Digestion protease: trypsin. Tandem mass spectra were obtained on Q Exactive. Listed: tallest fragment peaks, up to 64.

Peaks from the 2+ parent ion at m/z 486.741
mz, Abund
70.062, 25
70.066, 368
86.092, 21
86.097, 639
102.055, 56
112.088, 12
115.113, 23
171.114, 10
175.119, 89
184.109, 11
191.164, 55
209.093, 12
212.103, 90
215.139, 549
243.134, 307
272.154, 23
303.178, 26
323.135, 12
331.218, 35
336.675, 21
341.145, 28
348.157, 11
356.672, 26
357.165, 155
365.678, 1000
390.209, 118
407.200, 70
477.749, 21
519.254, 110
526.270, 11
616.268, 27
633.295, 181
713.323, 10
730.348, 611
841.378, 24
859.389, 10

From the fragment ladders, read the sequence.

Taking the precursor at m/z 486.741 with its charge of 2+, we get a neutral mass of 971.467 Da.

Start at 19.018 (water plus a proton) and follow the y series from the C-terminus:
y1 175.119: +156.101 = R
y2 303.178: +128.059 = Q
y3 390.209: +87.031 = S
y4 519.254: +129.045 = E
y5 633.295: +114.041 = N
y6 730.348: +97.053 = P
y7 859.389: +129.041 = E
From the last y ion up to MH+: 113.09 = L/I

Match = IEPNESQR, mass (calc.) = 971.467 Da. The mass differences alone cannot distinguish L from I.

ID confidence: almost certain, 99%
Fragment ions: 365.678 = y6++; 86.097 = immonium L/I; 730.348 = y6; 215.139 = a2; 70.066 = immonium P; 243.134 = b2; 633.295 = y5; 357.165 = y6-NH3++; 390.209 = y3; 519.254 = y4; 212.103 = internal PN; 175.119 = y1; 102.055 = immonium E; 341.145 = internal EPN; 616.268 = y5-NH3; 303.178 = y2; 356.672 = y6-H2O++; 841.378 = y7-H2O; 112.088 = immonium R-NH3; 323.135 = internal EPN-H2O; 184.109 = internal PN-CO; 859.389 = y7; 713.323 = y6-NH3